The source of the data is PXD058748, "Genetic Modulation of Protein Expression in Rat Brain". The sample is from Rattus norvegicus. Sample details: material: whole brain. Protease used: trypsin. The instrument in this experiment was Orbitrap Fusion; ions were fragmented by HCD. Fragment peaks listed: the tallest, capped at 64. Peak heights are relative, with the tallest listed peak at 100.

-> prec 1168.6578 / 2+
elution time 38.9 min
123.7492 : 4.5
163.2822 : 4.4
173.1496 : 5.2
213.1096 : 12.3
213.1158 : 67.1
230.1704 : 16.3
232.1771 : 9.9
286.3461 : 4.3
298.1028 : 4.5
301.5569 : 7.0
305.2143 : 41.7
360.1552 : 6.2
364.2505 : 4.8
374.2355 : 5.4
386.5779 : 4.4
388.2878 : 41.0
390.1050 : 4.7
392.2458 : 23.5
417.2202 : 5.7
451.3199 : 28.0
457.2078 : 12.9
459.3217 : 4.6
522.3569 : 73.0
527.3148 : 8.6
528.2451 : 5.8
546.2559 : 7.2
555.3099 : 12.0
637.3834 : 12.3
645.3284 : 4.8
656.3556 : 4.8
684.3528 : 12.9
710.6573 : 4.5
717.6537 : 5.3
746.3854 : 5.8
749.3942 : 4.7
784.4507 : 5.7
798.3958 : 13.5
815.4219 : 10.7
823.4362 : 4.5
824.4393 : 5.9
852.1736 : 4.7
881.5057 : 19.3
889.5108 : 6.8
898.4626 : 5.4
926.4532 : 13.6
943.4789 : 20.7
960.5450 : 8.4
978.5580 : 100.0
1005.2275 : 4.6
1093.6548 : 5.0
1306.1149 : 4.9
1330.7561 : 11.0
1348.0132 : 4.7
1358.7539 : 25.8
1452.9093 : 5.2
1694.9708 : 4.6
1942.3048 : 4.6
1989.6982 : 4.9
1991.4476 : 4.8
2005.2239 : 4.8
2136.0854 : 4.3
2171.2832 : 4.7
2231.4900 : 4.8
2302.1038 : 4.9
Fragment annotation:
- tag ion, 305.2143
- int(PFD), 360.1552
- a1, 364.2505
- b1, 392.2458
- y1, 451.3199
- int(PPFD), 457.2078
- y2, 522.3569
- a2, 527.3148
- int(PPFDA), 528.2451
- b2, 555.3099
- y3, 637.3834
- a3, 656.3556
- b3, 684.3528
- y4, 784.4507
- b4, 798.3958
- y5, 881.5057
- a5, 898.4626
- b5, 926.4532
- y6-18, 960.5450
- y6, 978.5580
- a6, 1330.7561
- b6, 1358.7539
Interpretation: (+304.21)-SYENQK(+304.21)PPFDAK(+304.21), probability 99%
Formula: C88[13C]21H169N19[15N]6O30; Precursor mass error: +0.7 ppm; Bonds covered: 11 of 11; Protein: NADPH--cytochrome P450 reductase (Por, P00388); Protein positions: 268-279; Stretches of unproven order: none